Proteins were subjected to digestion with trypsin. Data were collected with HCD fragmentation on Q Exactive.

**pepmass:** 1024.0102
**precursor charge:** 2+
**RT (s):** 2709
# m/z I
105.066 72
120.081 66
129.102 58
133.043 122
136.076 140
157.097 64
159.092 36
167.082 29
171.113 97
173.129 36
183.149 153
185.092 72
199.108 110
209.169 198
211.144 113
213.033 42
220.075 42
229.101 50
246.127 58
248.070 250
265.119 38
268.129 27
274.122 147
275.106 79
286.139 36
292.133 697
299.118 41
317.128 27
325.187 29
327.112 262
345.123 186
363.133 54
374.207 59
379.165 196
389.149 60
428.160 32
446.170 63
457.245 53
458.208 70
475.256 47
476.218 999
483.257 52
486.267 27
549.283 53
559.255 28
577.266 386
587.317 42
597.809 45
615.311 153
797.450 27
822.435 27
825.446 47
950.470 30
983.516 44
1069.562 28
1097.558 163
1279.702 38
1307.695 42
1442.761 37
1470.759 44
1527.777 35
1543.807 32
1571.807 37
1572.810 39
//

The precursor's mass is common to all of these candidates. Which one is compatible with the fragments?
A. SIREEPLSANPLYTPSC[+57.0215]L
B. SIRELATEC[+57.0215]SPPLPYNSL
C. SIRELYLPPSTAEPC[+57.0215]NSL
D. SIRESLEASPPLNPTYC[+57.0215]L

The answer is SIREEPLSANPLYTPSC[+57.0215]L, option A.

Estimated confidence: 99%
Peak identities: 133.043: imm(C(cam)) | 136.076: imm(Y) | 157.097: int. PS-28 | 167.082: int. PS-18 | 171.113: int. TP-28 | 173.129: a2 | 183.149: int. PL-28 | 185.092: int. PS | 199.108: int. TP | 211.144: int. PL | 220.075: int. SC[+57.0215]-28 | 248.070: int. SC[+57.0215] | 265.119: int. YT | 268.129: int. TPS-18 | 274.122: y2-18 | 286.139: int. TPS | 292.133: y2 | 325.187: int. NPL | 327.112: int. PSC[+57.0215]-18 | 345.123: int. PSC[+57.0215] | 374.207: int. PLY | 379.165: y3 | 446.170: int. TPSC[+57.0215] | 458.208: y4-18 | 475.256: int. PLYT | 476.218: y4 | 483.257: b9-18^2 | 486.267: b4 | 549.283: b10^2 | 559.255: y5-18 | 577.266: y5 | 587.317: a5 | 597.809: b11^2 | 615.311: b5 | 797.450: a7 | 825.446: b7 | 950.470: y8 | 983.516: b9 | 1069.562: a10 | 1097.558: b10 | 1279.702: a12 | 1307.695: b12 | 1442.761: a13 | 1470.759: b13 | 1543.807: a14 | 1571.807: b14 | 1572.810: b14+i